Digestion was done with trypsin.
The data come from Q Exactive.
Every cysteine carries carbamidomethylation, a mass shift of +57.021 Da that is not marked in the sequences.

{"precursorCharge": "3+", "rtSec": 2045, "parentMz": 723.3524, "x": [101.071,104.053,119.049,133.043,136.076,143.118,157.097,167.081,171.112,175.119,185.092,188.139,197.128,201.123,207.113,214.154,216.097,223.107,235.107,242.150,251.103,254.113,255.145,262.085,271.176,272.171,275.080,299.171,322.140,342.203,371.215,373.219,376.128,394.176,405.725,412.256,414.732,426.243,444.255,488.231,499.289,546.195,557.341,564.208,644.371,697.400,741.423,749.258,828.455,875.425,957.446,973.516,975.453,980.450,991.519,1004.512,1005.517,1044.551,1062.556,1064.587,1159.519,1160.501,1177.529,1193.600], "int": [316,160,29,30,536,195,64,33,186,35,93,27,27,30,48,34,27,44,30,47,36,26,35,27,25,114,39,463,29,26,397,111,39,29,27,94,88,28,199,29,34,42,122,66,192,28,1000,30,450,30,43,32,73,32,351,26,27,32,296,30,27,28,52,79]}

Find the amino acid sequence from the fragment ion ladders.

Precursor (3+) at m/z 723.3524: neutral mass 2167.035 Da.

y ions: C-terminus first, starting mass water plus a proton (19.018):
y1 175.119: +156.101 = R
y2 272.171: +97.052 = P
y3 373.219: +101.048 = T
y4 444.255: +71.036 = A
y5 557.341: +113.086 = L/I
y6 644.371: +87.030 = S
y7 741.423: +97.052 = P
y8 828.455: +87.032 = S
y9 991.519: +163.064 = Y
y10 1062.556: +71.037 = A
y11 1193.600: +131.044 = M
MH+ minus the last y ion: 974.44 = a gap, left open

b series, N-terminal end first, starting from the mass of a proton (1.007):
b2 171.112: +170.105 = tentatively A + V, or G + L/I, order unknown
b3 299.171: +128.059 = Q
b4 412.256: +113.085 = L/I
b5 499.289: +87.033 = S
b? 975.453: +476.164 = a gap, left open
b? 1177.529: +202.076 = tentatively A + M, or D + S, or T + T, order unknown

The steps fix {170.105}QLS{476.164}MAYSPSLATPR, where a mass stands for residues that they leave open. Mass does not tell L from I, so L stands for either.

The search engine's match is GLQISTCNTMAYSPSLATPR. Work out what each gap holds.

Gap 170.105 -> GL (170.106)
Gap 476.164 -> TC(cam)NT (476.169)
The peptide's calculated mass is 2167.040 Da.

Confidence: near certain
Explained peaks: {"y7": 741.423, "imm. Y": 136.076, "b3": 299.171, "y8": 828.455, "y7++": 371.215, "y9": 991.519, "imm. Q": 101.071, "y10": 1062.556, "y4": 444.255, "a2": 143.118, "y6": 644.371, "b2": 171.112, "imm. M": 104.053, "y5": 557.341, "y2": 272.171, "y3": 373.219, "b4": 412.256, "SP internal": 185.092, "y8++": 414.732, "y11": 1193.600, "b9": 975.453, "SP-CO internal": 157.097, "b11": 1177.529, "AY-CO internal": 207.113, "LQ internal": 242.150, "YS-CO internal": 223.107, "b9-H2O": 957.446, "CN internal": 275.080, "TCN internal": 376.128, "YS internal": 251.103, "y1": 175.119, "y2-NH3": 255.145, "b5": 499.289, "LQ-CO internal": 214.154, "SP-H2O internal": 167.081, "y10-H2O": 1044.551, "y9-H2O": 973.516, "AY internal": 235.107, "IS internal": 201.123, "imm. C(cam)": 133.043, "AYS internal": 322.140, "b11-NH3": 1160.501, "y4-H2O": 426.243, "TC internal": 262.085, "b11-H2O": 1159.519, "y8-H2O++": 405.725, "NT internal": 216.097, "a3": 271.176}